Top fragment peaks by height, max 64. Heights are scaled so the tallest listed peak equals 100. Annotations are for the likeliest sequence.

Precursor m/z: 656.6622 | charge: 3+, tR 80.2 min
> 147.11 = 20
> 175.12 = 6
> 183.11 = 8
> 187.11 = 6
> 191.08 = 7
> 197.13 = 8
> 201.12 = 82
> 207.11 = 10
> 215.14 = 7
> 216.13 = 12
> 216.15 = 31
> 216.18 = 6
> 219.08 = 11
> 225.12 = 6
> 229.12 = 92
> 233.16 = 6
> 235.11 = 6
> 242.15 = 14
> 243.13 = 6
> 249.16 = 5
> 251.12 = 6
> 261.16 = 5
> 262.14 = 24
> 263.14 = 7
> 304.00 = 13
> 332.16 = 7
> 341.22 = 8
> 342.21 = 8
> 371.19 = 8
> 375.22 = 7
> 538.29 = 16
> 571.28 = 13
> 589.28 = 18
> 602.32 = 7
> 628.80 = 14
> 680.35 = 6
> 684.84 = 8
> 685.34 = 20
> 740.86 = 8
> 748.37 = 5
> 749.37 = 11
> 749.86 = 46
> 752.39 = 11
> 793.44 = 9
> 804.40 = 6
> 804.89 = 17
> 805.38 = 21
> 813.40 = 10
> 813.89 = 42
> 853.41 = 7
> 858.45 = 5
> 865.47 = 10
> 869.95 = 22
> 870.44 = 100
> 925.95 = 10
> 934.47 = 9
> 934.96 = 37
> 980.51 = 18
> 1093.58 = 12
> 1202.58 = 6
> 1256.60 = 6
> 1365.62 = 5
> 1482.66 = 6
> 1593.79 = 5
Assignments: 147.11 y1 +K, 262.14 y2 +D, 375.22 y3 +I, 538.29 y4 +Y, 1256.60 y10, 628.80 y10^2, 685.34 y11^2 +L, 749.86 y12^2 +E, 813.89 y13^2 +Q, 870.44 y14^2 +L, 934.96 y15^2 +E, 229.12 b2 +VE, 342.21 b3 +L, 853.41 y7-H2O, 740.86 y12-H2O^2, 804.89 y13-H2O^2, 805.38 y13-NH3^2, 925.95 y15-H2O^2, 201.12 a2, 215.14 internal-EL-CO, 225.12 internal-EL-H2O, 242.15 internal-LQ, 243.13 internal-EL, 371.19 internal-ELQ
Likeliest peptide: VELQELNDRFAN(deam)YIDK (good) or VELQELN(deam)DRFANYIDK (speculative)
Mods: deamidation on N12 | Precursor error: +0.6 ppm | Matched intensity: 63% | Cleavages seen: 10 of 15 | Observed mass: 1966.965 Da

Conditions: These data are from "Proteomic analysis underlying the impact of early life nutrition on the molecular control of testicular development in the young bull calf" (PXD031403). The sample material stems from Bos taurus. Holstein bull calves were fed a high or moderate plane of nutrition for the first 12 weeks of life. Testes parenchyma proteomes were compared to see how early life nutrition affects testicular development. The sample: material: testes parenchyma. Protease for the digest: trypsin. Instrument and fragmentation method: Q Exactive, HCD.